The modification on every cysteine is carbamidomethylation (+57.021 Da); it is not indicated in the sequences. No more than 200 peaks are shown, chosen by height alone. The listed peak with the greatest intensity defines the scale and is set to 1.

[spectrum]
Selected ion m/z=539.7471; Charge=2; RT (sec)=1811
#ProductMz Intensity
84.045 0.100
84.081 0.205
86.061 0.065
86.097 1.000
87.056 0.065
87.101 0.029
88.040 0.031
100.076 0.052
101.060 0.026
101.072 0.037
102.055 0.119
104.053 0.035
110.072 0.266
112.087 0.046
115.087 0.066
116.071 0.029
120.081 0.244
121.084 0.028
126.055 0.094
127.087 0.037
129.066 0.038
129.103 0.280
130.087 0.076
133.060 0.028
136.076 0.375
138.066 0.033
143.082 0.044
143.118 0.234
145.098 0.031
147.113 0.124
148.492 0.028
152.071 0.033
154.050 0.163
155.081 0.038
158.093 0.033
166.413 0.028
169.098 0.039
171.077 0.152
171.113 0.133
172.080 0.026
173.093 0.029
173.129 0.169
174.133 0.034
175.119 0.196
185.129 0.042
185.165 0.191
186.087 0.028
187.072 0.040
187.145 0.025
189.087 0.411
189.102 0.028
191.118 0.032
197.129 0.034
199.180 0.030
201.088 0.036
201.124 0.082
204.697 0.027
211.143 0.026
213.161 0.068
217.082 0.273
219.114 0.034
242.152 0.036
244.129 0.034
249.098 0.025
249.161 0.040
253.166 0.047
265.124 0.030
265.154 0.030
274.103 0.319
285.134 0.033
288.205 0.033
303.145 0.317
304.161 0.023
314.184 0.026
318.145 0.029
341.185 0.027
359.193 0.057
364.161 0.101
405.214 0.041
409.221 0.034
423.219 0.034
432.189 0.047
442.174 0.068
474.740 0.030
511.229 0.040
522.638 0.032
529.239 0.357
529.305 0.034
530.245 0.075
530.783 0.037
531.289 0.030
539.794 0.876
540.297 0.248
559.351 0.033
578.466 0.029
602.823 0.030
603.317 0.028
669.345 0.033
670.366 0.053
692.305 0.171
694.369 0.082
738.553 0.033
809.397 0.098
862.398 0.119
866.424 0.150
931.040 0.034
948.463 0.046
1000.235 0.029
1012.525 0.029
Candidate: SEGLYPEHF
Conf.: high, 99%
Modified residues: none
Chemical formula: C50H67N11O16
Share of listed intensity explained: 45%
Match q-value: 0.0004
Protein's organism: Anaerostipes caccae
Precursor neutral mass: 1077.480 Da
Order taken from the database: S1-E2, H8-F9
Peak identities:
86.10	imm L/I
189.09	a2
136.08	imm Y
529.24	y4
274.10	b3
303.15	y2
217.08	b2
110.07	imm H
120.08	imm F
143.12	internal GL-CO
692.31	y5
171.11	internal GL
102.06	imm E
364.16	internal PEH
84.05	imm E-H2O
530.25	y4 13C
432.19	y3
187.07	internal EG
511.23	y4-H2O
285.13	y2-H2O
265.12	y4++
87.10	imm L/I 13C
121.08	imm F 13C
Likely co-fragmented peptide: LRDWVFSR (2+, m/z 539.79): y1 175.12, y3 409.22, b5 670.37, y5 694.37, y6 809.40

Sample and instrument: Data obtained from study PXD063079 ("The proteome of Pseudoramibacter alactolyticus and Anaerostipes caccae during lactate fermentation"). Species in the dataset: Anaerostipes caccae and Pseudoramibacter alactolyticus. Enzyme used for proteolysis: trypsin. These are HCD spectra acquired on Q Exactive.